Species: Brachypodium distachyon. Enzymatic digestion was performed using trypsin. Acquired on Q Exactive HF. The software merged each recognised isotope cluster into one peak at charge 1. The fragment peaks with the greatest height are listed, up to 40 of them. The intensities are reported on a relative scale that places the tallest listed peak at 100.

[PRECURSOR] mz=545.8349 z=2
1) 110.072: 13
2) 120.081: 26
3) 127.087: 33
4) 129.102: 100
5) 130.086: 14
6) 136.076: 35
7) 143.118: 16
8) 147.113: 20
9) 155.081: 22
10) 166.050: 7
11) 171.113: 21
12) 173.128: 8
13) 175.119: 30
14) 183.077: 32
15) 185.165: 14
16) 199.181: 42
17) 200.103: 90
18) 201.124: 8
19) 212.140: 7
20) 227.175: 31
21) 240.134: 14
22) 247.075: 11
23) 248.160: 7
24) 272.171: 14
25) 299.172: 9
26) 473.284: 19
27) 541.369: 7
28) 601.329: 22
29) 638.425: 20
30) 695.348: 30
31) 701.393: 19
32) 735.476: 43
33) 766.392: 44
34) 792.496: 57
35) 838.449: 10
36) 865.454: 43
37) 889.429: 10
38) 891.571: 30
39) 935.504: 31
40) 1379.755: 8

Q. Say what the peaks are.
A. 129.102 = y1-H2O, 130.086 = y1-NH3, 147.113 = y1, 183.077 = b2-NH3, 200.103 = b2, 299.172 = b3, 541.369 = y5, 638.425 = y6, 735.476 = y7, 792.496 = y8, 891.571 = y9

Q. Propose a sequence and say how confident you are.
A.
1) AQVGPPPALIK	high

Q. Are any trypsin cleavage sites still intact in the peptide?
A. Zero missed sites.

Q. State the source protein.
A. MI domain-containing protein (LOC100822809, I1IZA9), residues 189 to 199.

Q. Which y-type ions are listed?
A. y1, y5, y6, y7, y8 and y9.